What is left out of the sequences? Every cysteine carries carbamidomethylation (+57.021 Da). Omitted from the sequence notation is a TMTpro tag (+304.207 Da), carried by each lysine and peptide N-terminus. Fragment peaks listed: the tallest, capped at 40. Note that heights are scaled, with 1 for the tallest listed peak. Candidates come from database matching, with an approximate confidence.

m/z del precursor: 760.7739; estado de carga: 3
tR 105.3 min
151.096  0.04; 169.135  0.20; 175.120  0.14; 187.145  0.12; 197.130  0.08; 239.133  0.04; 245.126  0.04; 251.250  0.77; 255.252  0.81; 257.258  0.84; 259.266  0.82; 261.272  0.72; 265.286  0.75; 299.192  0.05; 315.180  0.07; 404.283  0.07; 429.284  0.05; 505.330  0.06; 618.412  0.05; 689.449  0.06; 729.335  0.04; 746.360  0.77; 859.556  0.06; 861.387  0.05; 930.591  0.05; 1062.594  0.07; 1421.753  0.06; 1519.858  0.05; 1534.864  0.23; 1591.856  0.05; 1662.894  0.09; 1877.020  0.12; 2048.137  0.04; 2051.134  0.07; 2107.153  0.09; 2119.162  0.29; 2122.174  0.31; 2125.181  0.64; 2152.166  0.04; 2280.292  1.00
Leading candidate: VTIAGLAGKDPVQCSR (confidence 0.99)
Formula: C86[13C]14H172N24[15N]4O29S
Error: +3.6 ppm
Share of listed intensity explained: 27%
Cleavages seen: 9 of 15
Protein match: protein deglycase (Park7, G3IEU2)
Protein positions: 33-48
Organism: Cricetulus griseus
Measured neutral mass: 2279.300 Da
Marked peaks: 175.120 [y(1)]; 245.126 [y(2)-NH3]; 404.283 [b(1)]; 505.330 [b(2)]; 618.412 [b(3)]; 689.449 [b(4)]; 729.335 [y(6)-NH3]; 746.360 [y(6)]; 859.556 [b(6)]; 861.387 [y(7)]; 930.591 [b(7)]; 1421.753 [y(10)]; 1591.856 [y(12)]; 1662.894 [y(13)]; 1877.020 [y(15)]; 2280.292 [p]

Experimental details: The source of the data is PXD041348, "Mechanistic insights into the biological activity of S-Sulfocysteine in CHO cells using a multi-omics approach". The sample was sourced from Cricetulus griseus. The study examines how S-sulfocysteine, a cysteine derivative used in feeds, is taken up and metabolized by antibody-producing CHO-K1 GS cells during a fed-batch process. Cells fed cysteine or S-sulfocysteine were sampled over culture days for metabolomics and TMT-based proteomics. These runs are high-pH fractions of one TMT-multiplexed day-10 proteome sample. Sample conditions: run type: fraction series; strain: CHO-K1 GS; material: cells; extract: tryptic peptides, high pH reversed-phase fraction; fraction: fraction 4. The protease here was trypsin. The peptides were measured on timsTOF Pro.